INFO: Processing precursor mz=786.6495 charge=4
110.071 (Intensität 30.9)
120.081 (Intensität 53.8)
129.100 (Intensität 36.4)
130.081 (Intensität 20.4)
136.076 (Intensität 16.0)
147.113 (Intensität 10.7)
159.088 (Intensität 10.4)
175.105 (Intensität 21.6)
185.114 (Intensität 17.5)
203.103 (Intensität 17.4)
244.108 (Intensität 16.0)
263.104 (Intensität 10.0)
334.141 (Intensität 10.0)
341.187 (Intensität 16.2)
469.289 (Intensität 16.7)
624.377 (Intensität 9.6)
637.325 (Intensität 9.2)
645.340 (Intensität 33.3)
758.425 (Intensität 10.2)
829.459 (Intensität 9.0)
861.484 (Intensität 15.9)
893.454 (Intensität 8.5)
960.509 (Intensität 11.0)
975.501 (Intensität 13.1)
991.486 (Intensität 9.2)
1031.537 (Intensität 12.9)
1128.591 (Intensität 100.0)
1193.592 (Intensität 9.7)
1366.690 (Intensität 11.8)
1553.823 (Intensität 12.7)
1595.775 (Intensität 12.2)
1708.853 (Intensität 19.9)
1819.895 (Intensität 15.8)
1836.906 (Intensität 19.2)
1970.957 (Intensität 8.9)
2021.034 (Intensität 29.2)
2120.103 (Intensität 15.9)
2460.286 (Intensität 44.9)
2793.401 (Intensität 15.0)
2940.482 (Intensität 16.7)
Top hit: TTFDAFPDKVAIQLNDTHPAMAIPELMR at M+1
Conf.: confident
Elemental formula: C140H220N36O42S2; Monoisotopic mass: 3141.5627 Da; Bonds covered: 17 of 27; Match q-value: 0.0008; Protein: Alpha-1,4 glucan phosphorylase (PYGM, A0AAD8CRJ0); Observed mass: 3142.569 Da (M+1 peak)
Peak identities:
1128.591 → y10
120.081 → imm. F
2460.286 → y22
645.340 → y5
110.071 → imm. H
2021.034 → y18
175.105 → a2
1708.853 → y15
1836.906 → y16
203.103 → b2
2940.482 → y26
2120.103 → y19
1819.895 → y16-NH3
2793.401 → y25
975.501 → y17++
1031.537 → y9
1595.775 → y14
1366.690 → y12
960.509 → y8
758.425 → y6
334.141 → int. FDA
263.104 → int. FD
1193.592 → b11
624.377 → int. PDKVAI
829.459 → y7
893.454 → y24+++

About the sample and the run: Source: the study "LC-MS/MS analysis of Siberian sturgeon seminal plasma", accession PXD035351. Organism(s): Acipenser baerii. The protease used was trypsin. MS used: Orbitrap Exploris 480.